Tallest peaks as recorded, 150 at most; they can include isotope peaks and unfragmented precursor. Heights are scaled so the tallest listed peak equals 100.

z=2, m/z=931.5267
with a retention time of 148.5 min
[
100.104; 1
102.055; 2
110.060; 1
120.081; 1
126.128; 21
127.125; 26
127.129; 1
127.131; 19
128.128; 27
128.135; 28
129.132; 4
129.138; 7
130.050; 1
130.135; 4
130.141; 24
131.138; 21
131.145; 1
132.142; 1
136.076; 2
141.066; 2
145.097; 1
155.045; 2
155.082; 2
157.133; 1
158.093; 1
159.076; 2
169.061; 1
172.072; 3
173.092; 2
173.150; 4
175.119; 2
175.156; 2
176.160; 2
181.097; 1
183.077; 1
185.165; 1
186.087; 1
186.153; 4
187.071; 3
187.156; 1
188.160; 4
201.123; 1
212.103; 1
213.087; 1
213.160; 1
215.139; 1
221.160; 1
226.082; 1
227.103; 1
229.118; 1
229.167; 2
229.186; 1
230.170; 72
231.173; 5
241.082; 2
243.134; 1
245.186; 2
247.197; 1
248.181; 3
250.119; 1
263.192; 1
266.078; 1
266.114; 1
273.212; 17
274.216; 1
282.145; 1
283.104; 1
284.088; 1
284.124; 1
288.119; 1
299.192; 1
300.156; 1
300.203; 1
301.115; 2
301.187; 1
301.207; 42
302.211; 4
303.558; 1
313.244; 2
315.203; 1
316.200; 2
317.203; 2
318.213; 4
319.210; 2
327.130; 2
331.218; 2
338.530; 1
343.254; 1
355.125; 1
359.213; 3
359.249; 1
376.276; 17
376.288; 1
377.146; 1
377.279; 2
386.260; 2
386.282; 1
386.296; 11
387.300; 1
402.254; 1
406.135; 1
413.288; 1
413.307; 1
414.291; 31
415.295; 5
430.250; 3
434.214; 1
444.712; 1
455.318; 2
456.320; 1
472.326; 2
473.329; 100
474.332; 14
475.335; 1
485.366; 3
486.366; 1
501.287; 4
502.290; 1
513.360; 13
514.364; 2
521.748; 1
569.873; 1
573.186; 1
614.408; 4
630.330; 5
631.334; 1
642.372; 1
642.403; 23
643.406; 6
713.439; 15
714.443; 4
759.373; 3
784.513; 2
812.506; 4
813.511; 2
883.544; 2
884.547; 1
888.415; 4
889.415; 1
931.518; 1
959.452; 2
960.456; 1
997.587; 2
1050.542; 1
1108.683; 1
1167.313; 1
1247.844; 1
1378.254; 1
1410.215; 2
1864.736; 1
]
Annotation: 376.276 -> y1 +K[TMT6plex] | 473.329 -> y2 +P | 1050.542 -> y7 | 301.207 -> b1 +[TMT6plex]-A | 414.291 -> b2 +I | 513.360 -> b3 +V | 642.403 -> b4 +E | 713.439 -> b5 +A | 812.506 -> b6 +V | 883.544 -> b7 +A | 997.587 -> b8 +N | 359.249 -> y1-NH3 | 455.318 -> y2-H2O | 273.212 -> a1 | 386.296 -> a2 | 485.366 -> a3 | 614.408 -> a4 | 784.513 -> a6 | 931.518 -> precursor++ | 158.093 -> int. AN-CO | 185.165 -> int. IV-CO | 186.087 -> int. AN | 201.123 -> int. VE-CO | 213.087 -> int. DP | 213.160 -> int. IV | 229.118 -> int. VE | 282.145 -> int. VEA-H2O | 300.156 -> int. VEA | 327.130 -> int. NDP | 102.055 -> immonium E | 136.076 -> immonium Y | 230.170 -> cleaved tag | 126.128 -> reporter ion | 127.125 -> reporter ion | 127.129 -> reporter ion | 127.131 -> reporter ion | 128.128 -> reporter ion | 128.135 -> reporter ion | 129.132 -> reporter ion | 129.138 -> reporter ion | 130.135 -> reporter ion | 130.141 -> reporter ion | 131.138 -> reporter ion | 131.145 -> reporter ion | 132.142 -> reporter ion M+1 | 231.173 -> cleaved tag M+1 | 274.216 -> a1 M+1 | 302.211 -> b1 M+1 | 377.279 -> y1 M+1 | 387.300 -> a2 M+1 | 415.295 -> b2 M+1 | 456.320 -> y2-H2O M+1 | 474.332 -> y2 M+1 | 475.335 -> y2 M+2 | 486.366 -> a3 M+1 | 514.364 -> b3 M+1 | 643.406 -> b4 M+1 | 714.443 -> b5 M+1 | 813.511 -> b6 M+1 | 884.547 -> b7 M+1
Possible identities: {"[TMT6plex]-AIVEAVANYNDPK[TMT6plex]": "confident"}
Elemental formula: C78[13C]8H138N18[15N]2O25 | Theoretical neutral mass: 1861.0351 Da | Matched intensity: 83% | Cleavages seen: 10 of 12 | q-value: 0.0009 | Source protein: pyridoxal 5'-phosphate synthase (glutamine hydrolyzing) (EMIHUDRAFT_426056, R1BXE3) | Position in protein: 251-263 | Species: Emiliania huxleyi | Precursor neutral mass: 1861.039 Da

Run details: Sample organism: Emiliania huxleyi. Proteins were subjected to digestion with trypsin. Setup: Q Exactive HF, HCD.